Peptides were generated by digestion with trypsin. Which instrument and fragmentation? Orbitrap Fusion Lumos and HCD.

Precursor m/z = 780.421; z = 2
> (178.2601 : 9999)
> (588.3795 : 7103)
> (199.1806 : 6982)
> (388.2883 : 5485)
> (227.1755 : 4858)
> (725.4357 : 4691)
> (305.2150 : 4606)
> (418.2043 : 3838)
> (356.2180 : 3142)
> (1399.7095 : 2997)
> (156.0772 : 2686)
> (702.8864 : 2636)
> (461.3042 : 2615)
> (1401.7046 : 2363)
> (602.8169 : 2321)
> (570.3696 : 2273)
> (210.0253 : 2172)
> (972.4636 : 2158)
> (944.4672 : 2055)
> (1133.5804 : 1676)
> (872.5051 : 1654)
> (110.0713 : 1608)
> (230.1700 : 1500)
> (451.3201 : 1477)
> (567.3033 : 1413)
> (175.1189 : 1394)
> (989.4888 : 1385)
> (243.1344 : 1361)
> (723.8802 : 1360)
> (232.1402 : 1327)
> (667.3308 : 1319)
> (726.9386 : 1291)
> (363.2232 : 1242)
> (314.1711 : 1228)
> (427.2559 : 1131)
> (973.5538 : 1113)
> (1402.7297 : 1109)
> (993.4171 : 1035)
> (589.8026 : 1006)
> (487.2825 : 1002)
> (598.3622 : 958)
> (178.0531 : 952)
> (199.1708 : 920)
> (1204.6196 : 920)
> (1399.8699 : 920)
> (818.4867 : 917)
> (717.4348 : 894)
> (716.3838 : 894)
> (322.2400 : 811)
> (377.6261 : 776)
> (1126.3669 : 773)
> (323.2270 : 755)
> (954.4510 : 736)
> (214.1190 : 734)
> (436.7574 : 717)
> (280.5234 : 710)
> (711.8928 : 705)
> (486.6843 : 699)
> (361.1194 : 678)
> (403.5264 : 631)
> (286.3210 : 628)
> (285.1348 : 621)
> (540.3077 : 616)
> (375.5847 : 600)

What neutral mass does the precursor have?
Neutral mass: 1558.827 Da; formula: (m/z − 1.00728) × 2.

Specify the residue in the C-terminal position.
Histidine, symbol H.

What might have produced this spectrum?
LLEAC[Carbamidomethyl]TFHK[TMTpro]H, probability 0.99

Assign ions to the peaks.
ion	m/z
H immonium	110.07
y1	156.08
a2	199.18
b2	227.18
int(LE)	243.13
int(FH)	285.13
cleaved tag	305.22
int(LEA)	314.17
b3	356.22
int(EAC[Carbamidomethyl])	361.12
b4	427.26
y5++	487.28
y6++	567.30
y2-H2O	570.37
y2	588.38
y7++	602.82
y8++	667.33
b9++	702.89
int(FHK[TMTpro])	717.43
y9++	723.88
y3	725.44
int(TFHK[TMTpro])	818.49
y4	872.51
a8	944.47
b8-H2O	954.45
b8	972.46
y5	973.55
y6	1133.58
y7	1204.62

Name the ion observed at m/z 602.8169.
The signal at m/z 602.8169 corresponds to y7++, namely the last 7 residues (ACTFHKH), charge 2+.